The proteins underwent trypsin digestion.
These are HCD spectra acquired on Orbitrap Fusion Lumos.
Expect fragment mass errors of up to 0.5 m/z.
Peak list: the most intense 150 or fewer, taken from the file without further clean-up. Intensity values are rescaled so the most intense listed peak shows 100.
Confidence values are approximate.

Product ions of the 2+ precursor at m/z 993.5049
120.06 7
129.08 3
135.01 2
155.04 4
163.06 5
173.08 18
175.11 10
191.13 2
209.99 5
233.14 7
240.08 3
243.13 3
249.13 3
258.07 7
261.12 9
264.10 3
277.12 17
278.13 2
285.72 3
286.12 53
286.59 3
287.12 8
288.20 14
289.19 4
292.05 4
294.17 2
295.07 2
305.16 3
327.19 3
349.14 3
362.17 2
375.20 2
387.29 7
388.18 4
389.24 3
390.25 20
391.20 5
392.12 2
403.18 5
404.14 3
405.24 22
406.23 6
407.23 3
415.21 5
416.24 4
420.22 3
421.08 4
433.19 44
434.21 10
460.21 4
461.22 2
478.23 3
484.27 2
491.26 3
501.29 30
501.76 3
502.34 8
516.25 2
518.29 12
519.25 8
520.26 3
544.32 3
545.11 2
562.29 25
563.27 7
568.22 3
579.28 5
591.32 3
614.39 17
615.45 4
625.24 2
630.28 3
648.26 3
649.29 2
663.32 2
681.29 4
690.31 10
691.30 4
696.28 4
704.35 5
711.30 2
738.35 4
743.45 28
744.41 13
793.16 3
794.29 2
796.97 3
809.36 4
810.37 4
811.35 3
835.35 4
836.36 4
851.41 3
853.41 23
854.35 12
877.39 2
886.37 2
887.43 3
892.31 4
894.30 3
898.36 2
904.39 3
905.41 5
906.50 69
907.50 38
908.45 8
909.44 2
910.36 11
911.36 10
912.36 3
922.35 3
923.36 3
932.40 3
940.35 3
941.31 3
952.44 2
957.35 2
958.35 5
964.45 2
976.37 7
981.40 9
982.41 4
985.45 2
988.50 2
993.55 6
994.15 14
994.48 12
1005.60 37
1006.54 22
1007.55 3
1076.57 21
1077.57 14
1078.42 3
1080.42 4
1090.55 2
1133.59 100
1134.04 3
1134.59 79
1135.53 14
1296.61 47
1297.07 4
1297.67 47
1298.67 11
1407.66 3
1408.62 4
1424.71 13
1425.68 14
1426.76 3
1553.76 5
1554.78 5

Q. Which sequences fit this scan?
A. {"[Carbamyl]-ELFEQYGAVYEINVLR": 0.90}

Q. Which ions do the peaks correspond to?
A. 120.06 -> immonium F; 173.08 -> b(1); 175.11 -> y(1); 258.07 -> a(2); 286.12 -> b(2); 288.20 -> y(2); 387.29 -> y(3); 405.24 -> a(3); 415.21 -> b(3)-H2O; 433.19 -> b(3); 434.21 -> b(3) isotope; 484.27 -> y(4)-NH3; 501.29 -> y(4); 544.32 -> b(4)-H2O; 562.29 -> b(4); 563.27 -> b(4) isotope; 614.39 -> y(5); 615.45 -> y(5) isotope; 690.31 -> b(5); 691.30 -> b(5) isotope; 743.45 -> y(6); 744.41 -> y(6) isotope; 835.35 -> b(6)-H2O; 836.36 -> b(6)-NH3; 853.41 -> b(6); 854.35 -> b(6) isotope; 892.31 -> b(7)-H2O; 906.50 -> y(7); 907.50 -> y(7) isotope; 910.36 -> b(7); 964.45 -> b(8)-NH3; 981.40 -> b(8); 982.41 -> b(8) isotope; 988.50 -> y(8)-NH3; 1005.60 -> y(8); 1006.54 -> y(8) isotope; 1076.57 -> y(9); 1077.57 -> y(9) isotope; 1080.42 -> b(9); 1133.59 -> y(10); 1296.61 -> y(11); 1424.71 -> y(12); 1425.68 -> y(12) isotope; 1553.76 -> y(13); 1554.78 -> y(13) isotope

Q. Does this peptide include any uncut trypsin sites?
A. There are none.